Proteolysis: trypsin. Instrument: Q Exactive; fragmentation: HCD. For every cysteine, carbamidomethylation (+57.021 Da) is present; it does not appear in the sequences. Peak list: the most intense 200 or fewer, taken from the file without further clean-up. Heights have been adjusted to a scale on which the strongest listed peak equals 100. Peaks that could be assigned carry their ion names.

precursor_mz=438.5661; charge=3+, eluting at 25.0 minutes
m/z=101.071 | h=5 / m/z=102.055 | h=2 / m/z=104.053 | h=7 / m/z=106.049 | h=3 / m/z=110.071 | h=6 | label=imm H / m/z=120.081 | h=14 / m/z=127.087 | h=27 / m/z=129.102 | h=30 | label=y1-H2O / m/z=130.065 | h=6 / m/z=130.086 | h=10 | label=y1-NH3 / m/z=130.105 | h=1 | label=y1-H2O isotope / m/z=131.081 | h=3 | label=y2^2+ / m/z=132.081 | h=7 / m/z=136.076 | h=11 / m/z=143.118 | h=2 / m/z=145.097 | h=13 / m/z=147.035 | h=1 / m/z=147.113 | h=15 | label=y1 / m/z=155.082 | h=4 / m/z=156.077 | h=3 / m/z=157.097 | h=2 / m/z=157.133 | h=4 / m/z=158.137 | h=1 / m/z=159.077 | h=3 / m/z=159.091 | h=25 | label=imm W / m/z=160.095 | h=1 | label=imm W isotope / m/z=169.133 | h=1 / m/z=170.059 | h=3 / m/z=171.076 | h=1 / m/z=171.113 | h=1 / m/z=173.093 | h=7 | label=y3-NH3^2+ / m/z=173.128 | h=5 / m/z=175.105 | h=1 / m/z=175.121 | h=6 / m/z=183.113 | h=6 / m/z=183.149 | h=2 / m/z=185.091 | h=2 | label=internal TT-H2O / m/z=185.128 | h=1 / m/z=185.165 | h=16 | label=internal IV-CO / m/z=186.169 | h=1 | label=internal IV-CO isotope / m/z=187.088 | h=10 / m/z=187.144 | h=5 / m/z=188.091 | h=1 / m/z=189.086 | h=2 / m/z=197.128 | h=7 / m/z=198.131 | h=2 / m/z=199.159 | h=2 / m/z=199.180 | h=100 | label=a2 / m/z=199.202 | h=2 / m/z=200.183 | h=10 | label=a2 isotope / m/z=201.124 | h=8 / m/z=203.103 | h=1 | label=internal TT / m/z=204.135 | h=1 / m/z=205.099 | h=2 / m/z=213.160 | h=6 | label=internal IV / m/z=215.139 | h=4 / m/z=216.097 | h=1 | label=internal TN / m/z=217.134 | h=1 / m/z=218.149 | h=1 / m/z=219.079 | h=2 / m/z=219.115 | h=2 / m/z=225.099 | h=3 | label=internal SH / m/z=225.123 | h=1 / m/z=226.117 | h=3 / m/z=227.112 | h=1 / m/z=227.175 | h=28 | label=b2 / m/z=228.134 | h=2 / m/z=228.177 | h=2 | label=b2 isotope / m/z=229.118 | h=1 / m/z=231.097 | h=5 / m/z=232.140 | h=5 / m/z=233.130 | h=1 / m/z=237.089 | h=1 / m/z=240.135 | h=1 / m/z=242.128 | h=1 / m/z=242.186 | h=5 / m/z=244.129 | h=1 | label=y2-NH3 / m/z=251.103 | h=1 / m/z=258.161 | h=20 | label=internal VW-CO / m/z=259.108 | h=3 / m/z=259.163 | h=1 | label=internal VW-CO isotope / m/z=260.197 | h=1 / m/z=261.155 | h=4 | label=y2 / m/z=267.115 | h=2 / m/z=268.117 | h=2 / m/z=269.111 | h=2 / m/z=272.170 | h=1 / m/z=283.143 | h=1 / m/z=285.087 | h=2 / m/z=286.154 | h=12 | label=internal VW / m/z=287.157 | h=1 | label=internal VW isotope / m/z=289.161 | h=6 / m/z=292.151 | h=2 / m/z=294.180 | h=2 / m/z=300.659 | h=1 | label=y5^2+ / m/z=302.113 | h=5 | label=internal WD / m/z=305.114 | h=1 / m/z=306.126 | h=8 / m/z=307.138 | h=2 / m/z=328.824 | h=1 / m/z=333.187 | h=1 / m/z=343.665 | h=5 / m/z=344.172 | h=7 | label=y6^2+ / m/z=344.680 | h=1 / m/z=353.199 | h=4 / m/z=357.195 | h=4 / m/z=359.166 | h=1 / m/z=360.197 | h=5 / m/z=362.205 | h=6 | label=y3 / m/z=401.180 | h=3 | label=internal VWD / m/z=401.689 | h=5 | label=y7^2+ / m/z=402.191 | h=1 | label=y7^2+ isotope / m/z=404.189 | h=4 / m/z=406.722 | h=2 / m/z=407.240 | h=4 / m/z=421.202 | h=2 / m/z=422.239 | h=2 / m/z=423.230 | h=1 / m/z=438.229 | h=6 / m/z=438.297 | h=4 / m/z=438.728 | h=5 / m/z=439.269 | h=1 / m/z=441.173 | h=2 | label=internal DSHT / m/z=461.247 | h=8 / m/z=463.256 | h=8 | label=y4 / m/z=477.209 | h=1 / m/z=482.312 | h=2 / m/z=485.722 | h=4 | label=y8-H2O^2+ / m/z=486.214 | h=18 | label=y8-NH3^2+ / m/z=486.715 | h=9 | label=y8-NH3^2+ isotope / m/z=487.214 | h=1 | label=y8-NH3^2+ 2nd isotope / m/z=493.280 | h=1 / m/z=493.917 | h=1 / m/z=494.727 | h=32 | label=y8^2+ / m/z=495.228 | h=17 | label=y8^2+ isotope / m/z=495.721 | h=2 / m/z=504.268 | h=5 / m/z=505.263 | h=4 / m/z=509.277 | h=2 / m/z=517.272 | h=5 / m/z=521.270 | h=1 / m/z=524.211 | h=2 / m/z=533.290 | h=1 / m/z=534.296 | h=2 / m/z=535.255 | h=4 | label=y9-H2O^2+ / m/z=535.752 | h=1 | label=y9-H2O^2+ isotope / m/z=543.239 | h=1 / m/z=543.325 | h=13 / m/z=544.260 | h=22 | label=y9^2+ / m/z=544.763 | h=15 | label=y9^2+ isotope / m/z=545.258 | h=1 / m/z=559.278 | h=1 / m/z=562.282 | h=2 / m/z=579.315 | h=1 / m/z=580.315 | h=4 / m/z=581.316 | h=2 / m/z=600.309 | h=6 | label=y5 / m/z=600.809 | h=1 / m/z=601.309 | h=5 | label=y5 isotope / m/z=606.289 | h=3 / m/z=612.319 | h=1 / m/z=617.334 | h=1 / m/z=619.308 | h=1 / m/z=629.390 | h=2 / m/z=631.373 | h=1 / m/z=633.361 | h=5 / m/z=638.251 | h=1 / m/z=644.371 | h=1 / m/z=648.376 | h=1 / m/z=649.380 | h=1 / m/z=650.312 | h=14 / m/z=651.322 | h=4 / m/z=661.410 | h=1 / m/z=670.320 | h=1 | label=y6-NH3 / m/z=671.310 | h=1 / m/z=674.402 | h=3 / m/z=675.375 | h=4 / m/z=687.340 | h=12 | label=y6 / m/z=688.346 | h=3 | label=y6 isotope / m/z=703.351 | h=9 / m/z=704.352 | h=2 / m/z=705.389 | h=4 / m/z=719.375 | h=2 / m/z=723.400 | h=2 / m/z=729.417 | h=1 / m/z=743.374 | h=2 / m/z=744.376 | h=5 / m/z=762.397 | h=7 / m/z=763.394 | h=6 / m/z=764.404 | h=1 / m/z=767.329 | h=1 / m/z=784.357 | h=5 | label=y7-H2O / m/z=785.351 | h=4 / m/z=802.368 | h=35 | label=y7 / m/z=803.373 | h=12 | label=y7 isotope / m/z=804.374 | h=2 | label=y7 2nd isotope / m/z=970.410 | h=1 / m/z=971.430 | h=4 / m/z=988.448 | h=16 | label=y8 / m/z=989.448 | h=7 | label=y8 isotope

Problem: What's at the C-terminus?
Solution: It is lysine (K).

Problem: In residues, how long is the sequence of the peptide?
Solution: 11 residues in total.

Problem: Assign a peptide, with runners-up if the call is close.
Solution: LIVWDSHTTNK
Reliability: near certain

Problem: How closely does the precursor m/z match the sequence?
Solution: Error -0.8 ppm vs. calculated m/z 438.5665.

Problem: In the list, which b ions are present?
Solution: b2.

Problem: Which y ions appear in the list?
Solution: y1, y2, y3, y4, y5, y6, y7, y8 and y9.